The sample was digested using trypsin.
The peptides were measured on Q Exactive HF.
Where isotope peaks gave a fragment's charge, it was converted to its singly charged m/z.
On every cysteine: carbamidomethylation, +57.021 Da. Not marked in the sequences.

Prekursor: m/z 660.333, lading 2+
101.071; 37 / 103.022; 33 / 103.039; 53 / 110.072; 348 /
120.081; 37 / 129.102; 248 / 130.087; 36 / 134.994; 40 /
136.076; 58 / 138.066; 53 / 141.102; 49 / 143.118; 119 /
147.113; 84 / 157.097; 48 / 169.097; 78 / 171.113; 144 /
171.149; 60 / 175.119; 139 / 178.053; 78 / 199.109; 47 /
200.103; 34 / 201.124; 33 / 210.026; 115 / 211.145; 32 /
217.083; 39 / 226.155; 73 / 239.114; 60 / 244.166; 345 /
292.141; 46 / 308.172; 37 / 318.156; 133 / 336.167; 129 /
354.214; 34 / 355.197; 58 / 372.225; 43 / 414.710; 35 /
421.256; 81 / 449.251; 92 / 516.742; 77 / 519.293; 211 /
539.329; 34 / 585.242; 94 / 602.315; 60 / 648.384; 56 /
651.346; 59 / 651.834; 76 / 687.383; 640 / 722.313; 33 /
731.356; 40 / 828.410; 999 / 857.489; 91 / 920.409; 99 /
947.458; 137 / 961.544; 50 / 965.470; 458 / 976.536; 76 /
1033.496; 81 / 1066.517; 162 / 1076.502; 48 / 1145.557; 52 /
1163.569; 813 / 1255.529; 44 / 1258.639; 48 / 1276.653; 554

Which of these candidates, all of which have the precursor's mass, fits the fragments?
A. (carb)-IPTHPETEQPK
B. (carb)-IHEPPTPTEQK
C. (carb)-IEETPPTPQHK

(carb)-IPTHPETEQPK, listed as A. Matching b and y ions: 13 for A, 4 for B and 3 for C.

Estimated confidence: highly likely
Interpreted peaks: 828.410 [y7]; 1163.569 [y10]; 965.470 [y8]; 110.072 [imm. H]; 244.166 [y2]; 129.102 [a1]; 1066.517 [y9]; 171.113 [internal-PT-CO]; 947.458 [y8-H2O]; 318.156 [internal-PTH-H2O]; 336.167 [internal-PTH]; 147.113 [y1]; 226.155 [a2]; 239.114 [internal-TH]; 602.315 [y5]; 355.197 [b3]; 1145.557 [y10-H2O]; 1076.502 [b9]; 157.097 [b1]; 199.109 [internal-PT]; 372.225 [y3]; 731.356 [y6]; 101.071 [imm. Q]; 130.087 [y1-NH3]; 414.710 [y7²⁺]; 354.214 [y3-H2O]